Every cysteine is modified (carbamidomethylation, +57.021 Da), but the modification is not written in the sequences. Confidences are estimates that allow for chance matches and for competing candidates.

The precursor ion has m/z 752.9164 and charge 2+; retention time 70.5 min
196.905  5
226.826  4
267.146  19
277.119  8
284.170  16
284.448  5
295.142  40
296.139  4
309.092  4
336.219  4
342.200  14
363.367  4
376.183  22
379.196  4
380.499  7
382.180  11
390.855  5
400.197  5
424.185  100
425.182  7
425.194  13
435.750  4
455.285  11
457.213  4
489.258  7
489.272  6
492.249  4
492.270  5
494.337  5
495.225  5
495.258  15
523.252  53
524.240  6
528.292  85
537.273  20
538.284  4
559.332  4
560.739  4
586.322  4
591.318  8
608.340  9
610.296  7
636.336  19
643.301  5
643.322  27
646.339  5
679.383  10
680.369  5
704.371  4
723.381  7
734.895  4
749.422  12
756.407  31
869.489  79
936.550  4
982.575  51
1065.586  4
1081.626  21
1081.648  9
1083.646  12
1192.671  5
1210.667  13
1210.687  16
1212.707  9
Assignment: FFEVILIDPFHK
Confidence in the match: 0.99
Other candidates: none
Mods: none
Molecular formula: C76H109N15O17
Calculated mass: 1503.8126 Da
Precursor error: +3.8 ppm
Matched intensity: 69%
Bonds covered: 9 of 11
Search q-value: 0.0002
Species: Homo sapiens
Neutral mass: 1503.818 Da
Assigned peaks: {"284.170": "y2", "528.292": "y4", "643.322": "y5", "756.407": "y6", "869.489": "y7", "982.575": "y8", "1081.648": "y9", "1210.687": "y10", "679.383": "y11 2+", "295.142": "b2", "424.185": "b3", "523.252": "b4", "636.336": "b5", "749.422": "b6", "1192.671": "y10-H2O", "267.146": "a2", "495.258": "a4", "608.340": "a5", "277.119": "internal FE", "342.200": "internal EVI", "455.285": "internal EVIL", "489.272": "internal FEVI"}

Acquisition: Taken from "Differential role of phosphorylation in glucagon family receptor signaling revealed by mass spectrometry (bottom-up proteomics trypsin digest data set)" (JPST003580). Sample origin: Homo sapiens. Conditions of this sample: strain: FreeStyle 293-F; material: cells; treatment: biotinylated GCGR agonist; dose: 1 µM; time: 10 min. enzyme=trypsin.